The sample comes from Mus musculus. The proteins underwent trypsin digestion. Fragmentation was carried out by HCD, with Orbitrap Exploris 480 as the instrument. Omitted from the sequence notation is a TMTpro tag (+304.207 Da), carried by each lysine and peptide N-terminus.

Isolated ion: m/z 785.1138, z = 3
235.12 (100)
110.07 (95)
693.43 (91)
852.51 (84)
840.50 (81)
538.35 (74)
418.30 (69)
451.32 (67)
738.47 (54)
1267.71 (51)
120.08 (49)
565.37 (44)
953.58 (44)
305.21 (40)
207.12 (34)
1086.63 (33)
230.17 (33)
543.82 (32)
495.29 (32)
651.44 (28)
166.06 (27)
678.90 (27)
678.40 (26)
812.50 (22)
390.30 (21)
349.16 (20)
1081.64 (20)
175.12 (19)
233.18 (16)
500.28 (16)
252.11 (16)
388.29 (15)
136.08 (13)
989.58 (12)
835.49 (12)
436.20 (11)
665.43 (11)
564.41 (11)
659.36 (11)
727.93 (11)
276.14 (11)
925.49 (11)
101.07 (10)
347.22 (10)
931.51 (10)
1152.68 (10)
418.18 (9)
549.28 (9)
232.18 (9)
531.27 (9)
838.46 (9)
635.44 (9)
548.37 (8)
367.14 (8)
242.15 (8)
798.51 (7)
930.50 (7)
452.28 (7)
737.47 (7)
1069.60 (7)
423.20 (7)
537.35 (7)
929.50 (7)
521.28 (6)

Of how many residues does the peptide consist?
Residue count: 15.

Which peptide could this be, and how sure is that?
  LFQFLQADPHNSLSK: 99%

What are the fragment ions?
* 235.12 = int(PH)
* 110.07 = H immonium
* 693.43 = b3
* 852.51 = y5
* 840.50 = b4
* 538.35 = y2
* 418.30 = b1
* 451.32 = y1
* 738.47 = y4
* 1267.71 = b8
* 120.08 = F immonium
* 565.37 = b2
* 953.58 = b5
* 305.21 = intact tag
* 207.12 = int(PH-CO)
* 1086.63 = y7
* 543.82 = y7²⁺
* 495.29 = y6²⁺
* 651.44 = y3
* 812.50 = a4
* 390.30 = a1
* 349.16 = int(PHN)
* 1081.64 = b6
* 252.11 = int(HN)
* 989.58 = y6
* 835.49 = y5-NH3
* 436.20 = int(PHNS)
* 665.43 = a3
* 276.14 = int(FQ)
* 101.07 = Q immonium
* 1152.68 = b7
* 549.28 = int(PHNSL)
* 242.15 = int(LQ)
* 1069.60 = y7-NH3
* 423.20 = int(FQF)

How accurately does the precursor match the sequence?
Calc. m/z 785.1102, error +4.6 ppm.